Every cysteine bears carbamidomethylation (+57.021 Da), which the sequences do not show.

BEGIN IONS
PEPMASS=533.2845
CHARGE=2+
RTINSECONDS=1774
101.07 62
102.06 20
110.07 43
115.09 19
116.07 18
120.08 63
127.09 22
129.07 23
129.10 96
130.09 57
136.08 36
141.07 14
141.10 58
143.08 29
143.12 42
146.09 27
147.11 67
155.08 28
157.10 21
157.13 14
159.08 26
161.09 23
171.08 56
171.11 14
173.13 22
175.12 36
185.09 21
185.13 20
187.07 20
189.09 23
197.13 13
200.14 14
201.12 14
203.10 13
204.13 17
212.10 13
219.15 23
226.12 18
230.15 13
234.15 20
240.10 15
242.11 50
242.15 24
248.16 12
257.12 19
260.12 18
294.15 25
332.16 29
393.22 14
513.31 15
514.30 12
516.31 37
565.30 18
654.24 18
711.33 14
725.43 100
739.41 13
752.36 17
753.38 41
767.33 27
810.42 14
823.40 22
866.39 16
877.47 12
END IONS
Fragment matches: 101.07: imm Q, 129.10: y1-H2O, 130.09: y1-NH3, 147.11: y1, 161.09: a2, 171.08: b2-H2O, 189.09: b2, 230.15: y2-CH4SO, 242.11: b3-H2O, 260.12: b3, 294.15: y2, 393.22: y3, 565.30: y5, 877.47: y8
Rank 1: TSALQTAVM[+15.9949]K [firm]
PTMs: oxidation on M9
Molecular formula: C44H80N12O16S
Calculated monoisotopic mass: 1064.5536 Da
Cleavages seen: 6 of 9
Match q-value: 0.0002
Taxon: Chlorella vulgaris
Order not fixed by the main ion series: T1-S2, L4-Q5, T6-A7

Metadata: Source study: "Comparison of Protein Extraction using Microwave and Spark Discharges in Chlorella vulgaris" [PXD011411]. The sample derives from Chlorella vulgaris. The sample: material: whole cells; treatment: spark discharge; extract: pellet; time: directly processed. Peptides were generated by digestion with trypsin. Measured on Q Exactive (HCD).